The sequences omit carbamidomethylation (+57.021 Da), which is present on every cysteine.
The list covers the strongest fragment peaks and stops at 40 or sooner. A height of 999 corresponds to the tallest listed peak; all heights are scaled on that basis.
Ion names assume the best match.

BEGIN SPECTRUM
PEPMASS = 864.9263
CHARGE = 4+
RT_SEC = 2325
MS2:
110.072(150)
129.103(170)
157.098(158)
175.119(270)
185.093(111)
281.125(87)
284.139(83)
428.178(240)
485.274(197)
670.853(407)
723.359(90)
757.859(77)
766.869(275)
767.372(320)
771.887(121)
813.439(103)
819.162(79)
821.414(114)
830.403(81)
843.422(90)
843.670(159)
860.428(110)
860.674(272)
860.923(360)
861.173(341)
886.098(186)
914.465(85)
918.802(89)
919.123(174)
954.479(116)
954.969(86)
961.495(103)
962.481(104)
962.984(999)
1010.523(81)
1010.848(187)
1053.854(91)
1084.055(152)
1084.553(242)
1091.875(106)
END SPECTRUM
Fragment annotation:
mz,ion
175.119,y1
485.274,y8(2+)
670.853,y11(2+)
771.887,y13(2+)
821.414,y14(2+)
914.465,y15(2+)
962.984,y16(2+)
1084.055,y19(2+)
918.802,y24(3+)
961.495,y25(3+)
1010.523,y26(3+)
185.093,b2
428.178,b4
766.869,b14(2+)
954.479,y16-NH3(2+)
281.125,b3-H2O
757.859,b14-H2O(2+)
157.098,a2
860.428,precursor-H2O(4+)
860.674,precursor-NH3(4+)
284.139,int PW
110.072,immonium H
767.372,b14(2+) isotope
860.923,precursor-NH3(4+) isotope
861.173,precursor-NH3(4+) 2nd isotope
1084.553,y19(2+) isotope
Call: SPNEFKVYMGHGGKPWVSDFSHPHYLAGRR, 90%
Molecular formula: C158H226N46O41S
Calculated monoisotopic mass: 3455.6734 Da
Mass error: +0.8 ppm
Share of listed intensity explained: 77%
Protein: Cytosolic non-specific dipeptidase (CNDP2, Q96KP4)
Position in protein: 370-399
Protein's organism: Homo sapiens
Residues whose order the peaks leave open: S1-P2, N3-E4, V7-H11, G12-K14, S18-D19, F20-H22, P23-R29

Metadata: The biological material was derived from Homo sapiens. The enzyme used for digestion was trypsin. The fragmentation method was HCD.